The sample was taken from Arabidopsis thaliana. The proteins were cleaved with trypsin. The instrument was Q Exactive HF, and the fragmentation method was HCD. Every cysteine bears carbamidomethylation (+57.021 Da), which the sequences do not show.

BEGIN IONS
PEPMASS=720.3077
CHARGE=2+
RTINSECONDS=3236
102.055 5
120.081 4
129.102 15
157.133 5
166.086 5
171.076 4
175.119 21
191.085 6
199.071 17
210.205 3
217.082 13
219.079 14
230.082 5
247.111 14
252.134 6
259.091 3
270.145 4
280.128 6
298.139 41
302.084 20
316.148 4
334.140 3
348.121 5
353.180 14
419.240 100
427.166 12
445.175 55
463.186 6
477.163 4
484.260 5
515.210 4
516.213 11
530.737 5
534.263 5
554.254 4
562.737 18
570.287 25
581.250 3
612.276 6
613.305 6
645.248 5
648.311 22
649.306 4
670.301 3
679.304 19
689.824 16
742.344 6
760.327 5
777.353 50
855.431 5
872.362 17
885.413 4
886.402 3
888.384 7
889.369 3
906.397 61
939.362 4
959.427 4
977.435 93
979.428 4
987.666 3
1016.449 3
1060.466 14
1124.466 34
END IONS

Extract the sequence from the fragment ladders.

From precursor m/z 720.3077 and charge 2+, the neutral mass comes to 1438.601 Da.

The y ladder begins at 19.018 (water plus a proton) and is read from the C-terminus:
y1 175.119: +156.101 = R
y3 419.240: +244.121 = a gap that may be F + P, or L/I + M (this step gives no order)
y4 534.263: +115.023 = D
y5 648.311: +114.048 = N
y6 777.353: +129.042 = E
y7 906.397: +129.044 = E
y8 977.435: +71.038 = A
y9 1124.466: +147.031 = M(+15.99)
From the last y ion to the intact peptide (MH+): 315.14 = a gap, not read here

Reading from the N-terminal end, the b series starts at a proton (1.007):
b2 217.082: +216.075 = a gap that may be D + T, or E + S (this step gives no order)
b3 316.148: +99.066 = V
b4 463.186: +147.038 = M(+15.99)

These steps get as far as (216.075 Da)VM[Oxidation]AEEND(244.121 Da)R, leaving the gaps open.

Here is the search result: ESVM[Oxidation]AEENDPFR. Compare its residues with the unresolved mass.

Gap 216.075 -> ES (216.075)
Gap 244.121 -> PF (244.121)
Total: 1438.603 Da calculated, 1438.601 Da from the precursor.

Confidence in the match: 99%
Matched peaks: 102.055 is a1, 120.081 is F immonium, 175.119 is y1, 191.085 is internal M[Oxidation]A-CO, 199.071 is b2-H2O, 217.082 is b2, 219.079 is internal M[Oxidation]A, 247.111 is internal VM[Oxidation], 259.091 is internal EE, 298.139 is b3-H2O, 316.148 is b3, 334.140 is internal SVM[Oxidation], 348.121 is internal M[Oxidation]AE, 419.240 is y3, 445.175 is b4-H2O, 463.186 is b4, 477.163 is internal M[Oxidation]AEE, 516.213 is b5-H2O, 530.737 is y9-CH4SO++, 534.263 is y4, 562.737 is y9++, 612.276 is y10++, 645.248 is b6-H2O, 648.311 is y5, 760.327 is y6-NH3, 777.353 is y6, 888.384 is y7-H2O, 889.369 is y7-NH3, 906.397 is y7, 959.427 is y8-H2O, 977.435 is y8, 1060.466 is y9-CH4SO, 1124.466 is y9